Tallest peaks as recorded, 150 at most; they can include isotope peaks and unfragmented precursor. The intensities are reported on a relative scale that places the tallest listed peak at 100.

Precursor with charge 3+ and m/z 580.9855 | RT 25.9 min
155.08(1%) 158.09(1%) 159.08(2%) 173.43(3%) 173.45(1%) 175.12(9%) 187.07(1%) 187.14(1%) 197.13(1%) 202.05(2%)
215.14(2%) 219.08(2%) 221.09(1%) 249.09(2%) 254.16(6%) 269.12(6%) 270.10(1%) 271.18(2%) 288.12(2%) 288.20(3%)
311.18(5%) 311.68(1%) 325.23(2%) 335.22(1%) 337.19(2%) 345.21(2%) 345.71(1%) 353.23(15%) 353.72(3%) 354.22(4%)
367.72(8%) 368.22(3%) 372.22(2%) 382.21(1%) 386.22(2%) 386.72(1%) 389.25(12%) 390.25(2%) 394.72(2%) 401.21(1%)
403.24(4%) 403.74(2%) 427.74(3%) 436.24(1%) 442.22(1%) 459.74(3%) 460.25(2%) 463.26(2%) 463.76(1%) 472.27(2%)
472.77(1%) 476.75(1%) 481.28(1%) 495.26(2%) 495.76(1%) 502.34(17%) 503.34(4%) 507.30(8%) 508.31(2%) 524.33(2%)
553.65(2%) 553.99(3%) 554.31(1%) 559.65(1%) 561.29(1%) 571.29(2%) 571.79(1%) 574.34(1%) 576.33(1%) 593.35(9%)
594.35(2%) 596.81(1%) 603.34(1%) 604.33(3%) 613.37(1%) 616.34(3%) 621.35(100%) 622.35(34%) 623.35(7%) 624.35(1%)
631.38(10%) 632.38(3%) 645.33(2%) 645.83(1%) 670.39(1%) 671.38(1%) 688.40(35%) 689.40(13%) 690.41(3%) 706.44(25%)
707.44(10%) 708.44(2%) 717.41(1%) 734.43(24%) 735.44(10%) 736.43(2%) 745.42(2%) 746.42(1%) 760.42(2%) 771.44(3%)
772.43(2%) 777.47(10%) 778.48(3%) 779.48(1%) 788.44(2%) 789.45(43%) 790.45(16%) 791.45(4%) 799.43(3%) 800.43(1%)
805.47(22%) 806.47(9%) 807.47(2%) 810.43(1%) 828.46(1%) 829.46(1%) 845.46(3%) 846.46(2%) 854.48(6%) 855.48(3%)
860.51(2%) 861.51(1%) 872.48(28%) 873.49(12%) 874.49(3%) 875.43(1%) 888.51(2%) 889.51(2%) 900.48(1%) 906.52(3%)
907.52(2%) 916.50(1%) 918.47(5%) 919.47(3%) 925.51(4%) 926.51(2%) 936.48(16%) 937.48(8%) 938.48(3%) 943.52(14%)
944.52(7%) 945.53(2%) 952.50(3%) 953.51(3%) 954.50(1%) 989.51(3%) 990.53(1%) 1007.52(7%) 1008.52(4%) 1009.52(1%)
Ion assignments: 175.12: y1+ +R | 288.20: y2+ +L | 389.25: y3+ +T | 502.34: y4+ +I | 631.38: y5+ +E | 688.40: y6+ +G | 789.45: y7+ +T | 936.48: y8+ +M[Oxidation] | 1007.52: y9+ +A | 254.16: b2+ +RP | 353.23: b3+ +V | 507.30: b5+ +PG | 621.35: b6+ +N | 311.18: b6++ | 734.43: b7+ +I | 367.72: b7++ | 805.47: b8+ +A | 403.24: b8++ | 952.50: b9+ +M[Oxidation] | 476.75: b9++ | 158.09: y1-NH3+ | 271.18: y2-NH3+ | 372.22: y3-NH3+ | 613.37: y5-H2O+ | 670.39: y6-H2O+ | 671.38: y6-NH3+ | 771.44: y7-H2O+ | 386.22: y7-H2O++ | 872.48: y8-CH4SO+ | 918.47: y8-H2O+ | 459.74: y8-H2O++ | 943.52: y9-CH4SO+ | 989.51: y9-H2O+ | 335.22: b3-H2O+ | 603.34: b6-H2O+ | 604.33: b6-NH3+ | 717.41: b7-NH3+ | 788.44: b8-NH3+ | 394.72: b8-NH3++ | 888.51: b9-CH4SO+ | 325.23: a3+ | 593.35: a6+ | 706.44: a7+ | 777.47: a8+ | 559.65: precursor-CH4SO+++ | 155.08: int PG | 159.08: int TG | 187.07: int GE | 187.14: int IT-CO | 197.13: int PV | 215.14: int IT | 219.08: int AM[Oxidation] | 221.09: int M[Oxidation]T-CO | 249.09: int M[Oxidation]T | 269.12: int PGN | 288.12: int TGE | 382.21: int PGNI | 401.21: int TGEI | 311.68: b6++ iso1 | 368.22: b7++ iso1 | 386.72: y7-H2O++ iso1 | 390.25: y3+ iso1 | 403.74: b8++ iso1 | 503.34: y4+ iso1 | 508.31: b5+ iso1 | 594.35: a6+ iso1 | 622.35: b6+ iso1 | 623.35: b6+ iso2 | 624.35: b6+ iso3 | 632.38: y5+ iso1 | 689.40: y6+ iso1 | 690.41: y6+ iso2 | 707.44: a7+ iso1 | 708.44: a7+ iso2 | 735.44: b7+ iso1 | 736.43: b7+ iso2 | 772.43: y7-H2O+ iso1 | 778.48: a8+ iso1 | 779.48: a8+ iso2 | 790.45: y7+ iso1 | 791.45: y7+ iso2 | 806.47: b8+ iso1 | 807.47: b8+ iso2 | 873.49: y8-CH4SO+ iso1 | 874.49: y8-CH4SO+ iso2 | 889.51: b9-CH4SO+ iso1 | 919.47: y8-H2O+ iso1 | 937.48: y8+ iso1 | 938.48: y8+ iso2 | 944.52: y9-CH4SO+ iso1 | 945.53: y9-CH4SO+ iso2 | 953.51: b9+ iso1 | 954.50: b9+ iso2 | 1008.52: y9+ iso1 | 1009.52: y9+ iso2
Assignment: RPVPGNIAM[Oxidation]TGEITLR
Certainty: 99%
Next best: none in contention
Modifications: oxidation on M9
Molecular formula: C74H129N23O23S
Matched intensity: 87%
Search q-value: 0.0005
From protein: Lon protease (lon, Q180E4)
Order taken from the database: R1-P2, P4-G5

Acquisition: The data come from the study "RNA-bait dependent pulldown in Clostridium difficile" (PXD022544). The origin of the sample is Clostridioides difficile 630. The sample: strain: 630; material: cell lysate; extract: RNA-bait pull-down eluate (streptavidin beads). The protein sample was treated with trypsin for digestion. The fragmentation method was HCD, and the measurements were made on Orbitrap Fusion.